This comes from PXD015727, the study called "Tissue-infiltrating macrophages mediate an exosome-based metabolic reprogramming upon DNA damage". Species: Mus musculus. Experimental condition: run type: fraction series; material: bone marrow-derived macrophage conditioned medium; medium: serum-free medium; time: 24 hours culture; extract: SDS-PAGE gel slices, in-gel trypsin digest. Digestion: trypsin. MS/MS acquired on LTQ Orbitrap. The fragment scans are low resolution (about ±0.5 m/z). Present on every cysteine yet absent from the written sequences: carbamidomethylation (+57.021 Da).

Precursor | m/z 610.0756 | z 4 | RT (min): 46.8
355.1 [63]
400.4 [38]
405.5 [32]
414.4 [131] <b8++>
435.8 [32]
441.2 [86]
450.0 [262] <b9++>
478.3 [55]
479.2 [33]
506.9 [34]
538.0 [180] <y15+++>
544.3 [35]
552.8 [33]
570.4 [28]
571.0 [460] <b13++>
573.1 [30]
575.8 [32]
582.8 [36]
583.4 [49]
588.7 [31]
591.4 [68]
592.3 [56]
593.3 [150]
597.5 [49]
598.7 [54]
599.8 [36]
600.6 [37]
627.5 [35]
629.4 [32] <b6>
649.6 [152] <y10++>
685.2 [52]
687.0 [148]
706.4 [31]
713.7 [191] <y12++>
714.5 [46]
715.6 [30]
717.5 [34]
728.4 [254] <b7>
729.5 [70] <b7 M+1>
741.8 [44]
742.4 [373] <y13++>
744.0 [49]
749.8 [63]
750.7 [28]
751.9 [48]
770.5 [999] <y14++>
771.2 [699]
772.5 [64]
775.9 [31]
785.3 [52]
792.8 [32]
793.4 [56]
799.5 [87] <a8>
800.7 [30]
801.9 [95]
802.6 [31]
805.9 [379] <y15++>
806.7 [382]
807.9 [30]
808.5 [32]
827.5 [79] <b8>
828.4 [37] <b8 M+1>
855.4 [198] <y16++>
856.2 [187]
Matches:
- AIKNDSVVAGGGAIEM[+15.9949]ELSKYLR 99%
Intensity explained: 53% | Source protein: T-complex protein 1 subunit eta (Cct7, P80313) | Protein positions: 399-421 | Species: Mus musculus | Measured neutral mass: 2436.273 Da | Stretches of unproven order: A1-S6, G12-A13, I14-R23